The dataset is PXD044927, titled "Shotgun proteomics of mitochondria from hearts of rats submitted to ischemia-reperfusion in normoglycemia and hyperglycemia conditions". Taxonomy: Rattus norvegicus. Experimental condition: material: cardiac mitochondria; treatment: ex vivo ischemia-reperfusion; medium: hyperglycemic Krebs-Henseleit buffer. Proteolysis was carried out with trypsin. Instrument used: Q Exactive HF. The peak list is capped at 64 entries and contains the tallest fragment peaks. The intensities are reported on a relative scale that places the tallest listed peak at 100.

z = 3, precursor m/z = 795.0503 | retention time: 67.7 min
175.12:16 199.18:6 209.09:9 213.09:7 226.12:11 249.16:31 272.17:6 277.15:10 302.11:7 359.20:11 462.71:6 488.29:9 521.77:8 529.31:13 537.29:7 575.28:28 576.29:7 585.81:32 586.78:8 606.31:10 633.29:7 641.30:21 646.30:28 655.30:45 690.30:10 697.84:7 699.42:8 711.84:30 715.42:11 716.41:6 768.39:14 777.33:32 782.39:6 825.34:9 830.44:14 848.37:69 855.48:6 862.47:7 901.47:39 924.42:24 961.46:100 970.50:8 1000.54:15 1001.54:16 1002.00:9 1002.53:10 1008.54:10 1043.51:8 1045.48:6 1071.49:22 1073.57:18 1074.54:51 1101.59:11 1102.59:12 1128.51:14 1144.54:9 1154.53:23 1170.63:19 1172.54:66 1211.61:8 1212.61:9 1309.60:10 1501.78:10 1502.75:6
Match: C[+125.0477]EDRPVVFTHLLASDSESPR (prob. 99%)
PTMs: N-ethylmaleimide on C1
Monoisotopic mass: 2382.1274 Da
Precursor error: +0.7 ppm
Backbone bonds with an ion: 12 of 19
From protein: UPF0598 protein C8orf82 homolog (Q642A4)
Taxon: Rattus norvegicus
Precursor neutral mass: 2382.129 Da
Identified fragments:
175.12 16 y1
199.18 6 unknown
209.09 9 unknown
213.09 7 unknown
226.12 11 unknown
249.16 31 unknown
272.17 6 y2
277.15 10 unknown
302.11 7 unknown
359.20 11 y3
462.71 6 b7(2+)
488.29 9 unknown
521.77 8 unknown
529.31 13 unknown
537.29 7 unknown
575.28 28 y5
576.29 7 unknown
585.81 32 unknown
586.78 8 b9(2+)
606.31 10 y11(2+)
633.29 7 unknown
641.30 21 unknown
646.30 28 b10-18(2+)
655.30 45 b10(2+)
690.30 10 y6
697.84 7 unknown
699.42 8 unknown
711.84 30 b11(2+)
715.42 11 unknown
716.41 6 unknown
768.39 14 b12(2+)
777.33 32 y7
782.39 6 unknown
825.34 9 unknown
830.44 14 unknown
848.37 69 y8
855.48 6 unknown
862.47 7 unknown
901.47 39 unknown
924.42 24 b7
961.46 100 y9
970.50 8 unknown
1000.54 15 unknown
1001.54 16 unknown
1002.00 9 unknown
1002.53 10 unknown
1008.54 10 unknown
1043.51 8 unknown
1045.48 6 unknown
1071.49 22 b8
1073.57 18 unknown
1074.54 51 y10
1101.59 11 unknown
1102.59 12 unknown
1128.51 14 unknown
1144.54 9 a9
1154.53 23 b9-18
1170.63 19 unknown
1172.54 66 b9
1211.61 8 y11
1212.61 9 y11 13C
1309.60 10 b10
1501.78 10 unknown
1502.75 6 unknown
Likely interfering peptide: NKLDKYFLEQTVADNLALER [z=3] - y4 488.29, y8 901.47, y9 1000.54, y10 1101.59